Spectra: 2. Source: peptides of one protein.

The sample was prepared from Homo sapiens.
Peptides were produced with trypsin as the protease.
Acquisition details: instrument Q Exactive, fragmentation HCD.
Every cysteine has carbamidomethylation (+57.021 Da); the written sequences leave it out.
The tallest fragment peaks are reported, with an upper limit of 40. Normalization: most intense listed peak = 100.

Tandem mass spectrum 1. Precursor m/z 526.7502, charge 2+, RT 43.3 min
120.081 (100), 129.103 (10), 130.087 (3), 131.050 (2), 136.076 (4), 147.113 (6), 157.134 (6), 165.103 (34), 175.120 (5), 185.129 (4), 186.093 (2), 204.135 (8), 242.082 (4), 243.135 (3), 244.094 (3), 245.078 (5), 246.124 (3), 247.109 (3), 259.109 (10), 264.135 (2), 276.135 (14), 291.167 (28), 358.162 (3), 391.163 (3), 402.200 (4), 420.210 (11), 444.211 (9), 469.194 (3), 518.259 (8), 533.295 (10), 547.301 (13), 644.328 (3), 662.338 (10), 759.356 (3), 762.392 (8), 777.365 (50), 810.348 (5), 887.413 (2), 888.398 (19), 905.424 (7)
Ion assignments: y(1) +K 147.113; y(2) +G 204.135; y(3) +S 291.167; y(4) +E 420.210; y(5) +L 533.295; y(6) +E 662.338; y(7) +D 777.365; y(8) +Q 905.424; b(2) +FQ 276.135; b(3) +D 391.163; y(1)-H2O 129.103; y(1)-NH3 130.087; y(4)-H2O 402.200; y(6)-H2O 644.328; y(7)-H2O 759.356; y(8)-H2O 887.413; y(8)-NH3 888.398; y(8)-H2O++ 444.211; b(2)-NH3 259.109; EL internal 243.135; QD internal 244.094; DE internal 245.078; DEL internal 358.162; imm(F) 120.081
Candidate: FQDELESGK (0.99)

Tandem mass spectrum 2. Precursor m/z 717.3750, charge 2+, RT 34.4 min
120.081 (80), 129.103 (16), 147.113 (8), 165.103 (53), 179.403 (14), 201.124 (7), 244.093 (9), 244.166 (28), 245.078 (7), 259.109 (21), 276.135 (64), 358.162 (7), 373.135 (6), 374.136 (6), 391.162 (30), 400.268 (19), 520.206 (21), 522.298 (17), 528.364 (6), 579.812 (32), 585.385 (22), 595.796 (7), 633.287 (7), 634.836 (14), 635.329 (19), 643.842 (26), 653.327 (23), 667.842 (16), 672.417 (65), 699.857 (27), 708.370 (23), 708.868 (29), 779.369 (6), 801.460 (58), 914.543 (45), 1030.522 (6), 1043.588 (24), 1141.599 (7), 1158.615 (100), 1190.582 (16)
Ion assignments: y(1) +K 147.113; y(2) +P 244.166; y(3) +R 400.268; y(4) +K 528.364; y(5) +G 585.385; y(6) +S 672.417; y(7) +E 801.460; y(8) +L 914.543; y(9) +E 1043.588; y(9)++ 522.298; y(10) +D 1158.615; y(10)++ 579.812; y(11)++ +Q 643.842; b(2) +FQ 276.135; b(3) +D 391.162; b(4) +E 520.206; b(5) +L 633.287; b(10) 1190.582; b(10)++ 595.796; y(1)-H2O 129.103; y(10)-NH3 1141.599; y(11)-H2O++ 634.836; y(11)-NH3++ 635.329; b(2)-NH3 259.109; b(3)-NH3 374.136; precursor-H2O++ 708.370; precursor-NH3++ 708.868; QD internal 244.093; DE internal 245.078; DEL internal 358.162; QDE internal 373.135; imm(F) 120.081
Candidate: FQDELESGKRPK (0.99)

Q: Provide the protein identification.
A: U2 snRNP-associated SURP motif-containing protein (U2SURP, O15042).

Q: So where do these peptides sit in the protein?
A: FQDELESGK (854-862), FQDELESGKRPK (854-865).

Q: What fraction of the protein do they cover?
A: 1% of the sequence (12 out of 1029 residues).